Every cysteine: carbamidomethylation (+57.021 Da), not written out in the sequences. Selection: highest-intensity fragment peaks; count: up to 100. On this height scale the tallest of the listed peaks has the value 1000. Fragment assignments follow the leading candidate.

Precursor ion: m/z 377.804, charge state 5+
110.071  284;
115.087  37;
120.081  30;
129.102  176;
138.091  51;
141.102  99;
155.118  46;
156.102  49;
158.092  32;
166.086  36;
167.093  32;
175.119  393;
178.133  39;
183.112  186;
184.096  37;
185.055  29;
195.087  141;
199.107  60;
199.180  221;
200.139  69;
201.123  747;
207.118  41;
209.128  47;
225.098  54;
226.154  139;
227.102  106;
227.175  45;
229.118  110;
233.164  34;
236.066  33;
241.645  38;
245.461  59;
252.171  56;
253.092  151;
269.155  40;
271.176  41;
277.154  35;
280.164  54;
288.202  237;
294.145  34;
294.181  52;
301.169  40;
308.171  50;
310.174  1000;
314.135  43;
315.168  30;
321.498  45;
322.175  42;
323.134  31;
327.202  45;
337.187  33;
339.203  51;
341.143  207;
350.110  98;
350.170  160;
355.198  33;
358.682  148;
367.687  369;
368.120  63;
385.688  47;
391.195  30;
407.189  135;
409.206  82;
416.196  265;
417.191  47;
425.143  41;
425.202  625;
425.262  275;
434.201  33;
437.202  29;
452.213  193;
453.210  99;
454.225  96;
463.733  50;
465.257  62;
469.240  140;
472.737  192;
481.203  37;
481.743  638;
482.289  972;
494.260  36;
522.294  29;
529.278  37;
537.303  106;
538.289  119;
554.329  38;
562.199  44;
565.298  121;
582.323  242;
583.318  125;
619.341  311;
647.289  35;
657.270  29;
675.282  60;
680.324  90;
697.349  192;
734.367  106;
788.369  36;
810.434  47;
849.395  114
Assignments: imm. H = 110.071 | y1-NH3 = 158.092 | internal-HG-CO = 167.093 | y1 = 175.119 | internal-HG = 195.087 | internal-PE-CO = 199.107 | internal-IL-CO = 199.180 | a2 = 201.123 | y5^3+ = 207.118 | internal-DH-CO = 225.098 | internal-KP = 226.154 | internal-PE = 227.102 | internal-IL = 227.175 | b2 = 229.118 | y4^2+ = 241.645 | y6^3+ = 245.461 | internal-DH = 253.092 | y2-NH3 = 271.176 | y2 = 288.202 | internal-GHI = 308.171 | y5^2+ = 310.174 | y8^3+ = 321.498 | internal-PEN-H2O = 323.134 | internal-KPE-H2O = 337.187 | b3-H2O = 339.203 | internal-PEN = 341.143 | internal-KPE = 355.198 | y6-H2O^2+ = 358.682 | y6^2+ = 367.687 | internal-DDH = 368.120 | y7-H2O^2+ = 416.196 | internal-DDHG = 425.143 | y7^2+ = 425.202 | y3 = 425.262 | internal-PENI = 454.225 | y4-NH3 = 465.257 | internal-KPEN = 469.240 | y8-H2O^2+ = 472.737 | internal-LDDH = 481.203 | y8^2+ = 481.743 | y9-H2O^2+ = 529.278 | y9^2+ = 538.289 | b5-H2O = 565.298 | y5 = 619.341 | b6-NH3 = 680.324 | b6 = 697.349 | y6 = 734.367 | b7 = 810.434 | y7 = 849.395
Possible sequences:
#1 DLKPENILLDDHGHIR (0.99)
Modified residues: none | Theoretical neutral mass: 1883.9854 Da | Matched intensity: 67% | Protein match: G protein-coupled receptor kinase 6 (GRK6, P43250)

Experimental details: The sample analysed here came from Homo sapiens. Digested with trypsin. Fragmentation = HCD.